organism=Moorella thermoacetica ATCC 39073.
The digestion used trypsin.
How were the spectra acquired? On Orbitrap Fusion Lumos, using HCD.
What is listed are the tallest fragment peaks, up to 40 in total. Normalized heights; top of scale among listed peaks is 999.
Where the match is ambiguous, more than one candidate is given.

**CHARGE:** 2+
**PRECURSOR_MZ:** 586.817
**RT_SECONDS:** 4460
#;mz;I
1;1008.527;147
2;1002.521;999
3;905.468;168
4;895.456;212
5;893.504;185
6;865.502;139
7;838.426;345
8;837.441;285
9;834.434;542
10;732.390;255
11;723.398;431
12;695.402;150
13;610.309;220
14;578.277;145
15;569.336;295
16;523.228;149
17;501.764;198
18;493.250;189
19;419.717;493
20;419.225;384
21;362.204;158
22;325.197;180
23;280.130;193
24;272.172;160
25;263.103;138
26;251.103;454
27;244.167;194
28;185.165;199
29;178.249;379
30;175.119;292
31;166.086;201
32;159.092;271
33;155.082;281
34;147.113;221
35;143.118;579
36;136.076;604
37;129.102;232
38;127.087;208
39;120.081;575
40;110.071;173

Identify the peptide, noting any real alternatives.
{"GLPARPGMLNF": 0.98}

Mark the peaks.
120.081 imm. F
143.118 a2
166.086 y1
263.103 y2-NH3
280.130 y2
325.197 b7++
493.250 y9-NH3++
501.764 y9++
834.434 y7
893.504 b9
905.468 y8
1002.521 y9

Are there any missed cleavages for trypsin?
Zero missed sites.

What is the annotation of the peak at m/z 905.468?
That's y8 at m/z 905.468, in other words the last 8 residues (ARPGMLNF), charge 1+.

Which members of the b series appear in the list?
b7 and b9.